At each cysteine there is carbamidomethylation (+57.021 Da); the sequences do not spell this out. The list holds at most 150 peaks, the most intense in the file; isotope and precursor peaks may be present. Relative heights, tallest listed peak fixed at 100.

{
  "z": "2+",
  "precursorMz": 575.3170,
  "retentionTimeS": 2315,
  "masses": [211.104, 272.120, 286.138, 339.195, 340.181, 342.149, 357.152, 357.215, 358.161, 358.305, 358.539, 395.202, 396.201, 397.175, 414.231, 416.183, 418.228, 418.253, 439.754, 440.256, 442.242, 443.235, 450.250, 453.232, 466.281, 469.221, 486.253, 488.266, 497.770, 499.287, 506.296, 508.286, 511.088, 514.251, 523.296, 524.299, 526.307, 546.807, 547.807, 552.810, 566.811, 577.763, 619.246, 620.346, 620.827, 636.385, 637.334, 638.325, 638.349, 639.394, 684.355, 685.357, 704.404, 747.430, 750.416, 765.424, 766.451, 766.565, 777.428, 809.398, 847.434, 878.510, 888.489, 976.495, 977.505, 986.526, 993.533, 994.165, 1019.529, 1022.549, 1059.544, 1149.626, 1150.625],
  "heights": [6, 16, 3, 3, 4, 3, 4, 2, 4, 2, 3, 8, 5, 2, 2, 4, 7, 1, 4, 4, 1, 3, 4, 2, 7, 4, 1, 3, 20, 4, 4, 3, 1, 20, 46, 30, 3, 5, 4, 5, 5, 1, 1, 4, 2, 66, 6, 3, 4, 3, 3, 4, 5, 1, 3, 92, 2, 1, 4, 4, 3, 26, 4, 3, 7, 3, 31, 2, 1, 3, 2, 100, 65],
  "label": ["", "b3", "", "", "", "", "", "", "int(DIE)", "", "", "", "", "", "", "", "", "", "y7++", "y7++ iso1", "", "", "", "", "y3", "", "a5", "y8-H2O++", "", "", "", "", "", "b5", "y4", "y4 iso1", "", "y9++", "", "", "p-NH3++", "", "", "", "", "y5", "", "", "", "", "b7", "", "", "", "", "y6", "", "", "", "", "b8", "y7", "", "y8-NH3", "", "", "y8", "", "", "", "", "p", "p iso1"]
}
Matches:
  GVDIELGYRK | firm
PTMs: none; Elemental formula: C51H84N14O16; Theoretical neutral mass: 1148.6190 Da; Precursor mass error: +0.4 ppm; Cleavages seen: 8 of 9; Species: Flavobacterium johnsoniae; Neutral mass: 1148.619 Da; Stretches of unproven order: R9-K10

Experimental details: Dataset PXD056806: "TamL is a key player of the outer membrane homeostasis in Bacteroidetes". The origin of the sample is Flavobacterium johnsoniae. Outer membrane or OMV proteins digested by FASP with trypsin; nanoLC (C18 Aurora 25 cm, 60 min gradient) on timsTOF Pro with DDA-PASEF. Conditions of this sample: medium: CYE medium. Digestion was done with trypsin. Instrument of acquisition: timsTOF Pro.